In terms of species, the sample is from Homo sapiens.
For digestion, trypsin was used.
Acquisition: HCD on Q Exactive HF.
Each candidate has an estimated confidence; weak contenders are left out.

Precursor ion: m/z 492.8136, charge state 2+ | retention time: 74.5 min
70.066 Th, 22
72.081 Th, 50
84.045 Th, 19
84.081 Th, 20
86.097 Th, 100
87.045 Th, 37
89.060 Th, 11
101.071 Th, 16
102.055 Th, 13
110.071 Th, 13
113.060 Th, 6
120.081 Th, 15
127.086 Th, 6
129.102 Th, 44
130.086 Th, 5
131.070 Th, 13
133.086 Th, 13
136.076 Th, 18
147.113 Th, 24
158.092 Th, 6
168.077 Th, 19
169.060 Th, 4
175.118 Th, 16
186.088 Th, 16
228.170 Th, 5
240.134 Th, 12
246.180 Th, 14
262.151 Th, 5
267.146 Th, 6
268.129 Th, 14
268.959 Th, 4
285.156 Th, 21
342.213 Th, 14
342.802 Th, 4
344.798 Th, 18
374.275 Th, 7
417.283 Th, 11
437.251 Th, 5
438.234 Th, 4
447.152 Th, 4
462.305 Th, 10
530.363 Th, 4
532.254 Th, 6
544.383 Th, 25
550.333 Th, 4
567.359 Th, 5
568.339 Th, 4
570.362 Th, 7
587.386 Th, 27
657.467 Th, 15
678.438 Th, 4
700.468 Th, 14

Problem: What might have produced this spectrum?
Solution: QGVLGIK[Carbamyl]VK
Est. probability: 90%

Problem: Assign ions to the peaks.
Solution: 147.113: y1 | 246.180: y2 | 417.283: y3 | 530.363: y4 | 587.386: y5 | 700.468: y6 | 186.088: b2 | 285.156: b3 | 568.339: b6 | 129.102: y1-18 | 130.086: y1-17 | 228.170: y2-18 | 570.362: y5-17 | 168.077: b2-18 | 169.060: b2-17 | 267.146: b3-18 | 268.129: b3-17 | 437.251: b5-18 | 438.234: b5-17 | 550.333: b6-18 | 101.071: a1 | 158.092: a2 | 342.213: int GIK[Carbamyl] | 72.081: imm(V) | 84.045: imm(Q-17) | 84.081: imm(K-17) | 86.097: imm(L/I)

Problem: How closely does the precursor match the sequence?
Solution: The error is -0.1 ppm, given a calculated m/z of 492.8137.

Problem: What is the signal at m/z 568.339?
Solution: It is b6 at m/z 568.339: the first 6 residues (QGVLGI), charge 1+.

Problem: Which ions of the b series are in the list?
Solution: b2, b3 and b6.